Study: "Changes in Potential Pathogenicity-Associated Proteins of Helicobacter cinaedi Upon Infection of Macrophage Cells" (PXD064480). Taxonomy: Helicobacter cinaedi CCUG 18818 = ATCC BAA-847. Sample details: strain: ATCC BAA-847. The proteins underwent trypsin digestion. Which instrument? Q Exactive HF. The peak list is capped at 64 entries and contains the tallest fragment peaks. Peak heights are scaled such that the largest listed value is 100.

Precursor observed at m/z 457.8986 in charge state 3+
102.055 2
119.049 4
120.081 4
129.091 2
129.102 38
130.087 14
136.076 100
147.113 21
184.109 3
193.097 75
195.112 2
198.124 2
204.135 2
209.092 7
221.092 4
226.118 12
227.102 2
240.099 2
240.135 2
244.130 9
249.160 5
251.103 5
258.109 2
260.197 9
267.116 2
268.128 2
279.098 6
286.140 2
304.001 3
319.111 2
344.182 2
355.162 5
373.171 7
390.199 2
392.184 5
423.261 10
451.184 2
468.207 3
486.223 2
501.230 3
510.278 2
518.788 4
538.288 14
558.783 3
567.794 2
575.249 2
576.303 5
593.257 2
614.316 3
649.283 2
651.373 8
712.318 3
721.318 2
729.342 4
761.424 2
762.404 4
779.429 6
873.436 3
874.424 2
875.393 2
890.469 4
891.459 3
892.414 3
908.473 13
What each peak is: 147.113 = y1 +K; 260.197 = y2 +I; 423.261 = y3 +Y; 538.288 = y4 +D; 651.373 = y5 +L; 779.429 = y6 +Q; 908.473 = y7 +E; 518.788 = y8²⁺ +K; 576.303 = y9²⁺ +D; 221.092 = b2 +GY; 593.257 = b5 +DKE; 721.318 = b6 +Q; 129.102 = y1-H2O; 130.087 = y1-NH3; 761.424 = y6-H2O; 762.404 = y6-NH3; 890.469 = y7-H2O; 510.278 = y8-NH3²⁺; 575.249 = b5-H2O; 193.097 = a2; 240.099 = internal EQ-H2O; 244.130 = internal DK; 251.103 = internal YD-CO; 258.109 = internal EQ; 279.098 = internal YD; 355.162 = internal DKE-H2O; 373.171 = internal DKE; 392.184 = internal LDY; 486.223 = internal EQLD; 501.230 = internal DKEQ; 102.055 = imm(E); 136.076 = imm(Y)
Best match: GYDKEQLDYIK (0.99)
PTMs: none | Theoretical neutral mass: 1370.6718 Da | Precursor mass error: +1.6 ppm | Intensity explained: 80% | Bond coverage: 9 of 10 | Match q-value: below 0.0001 | Protein match: DUF262 domain-containing protein (HCBAA847_0288, A0AAI8ML04)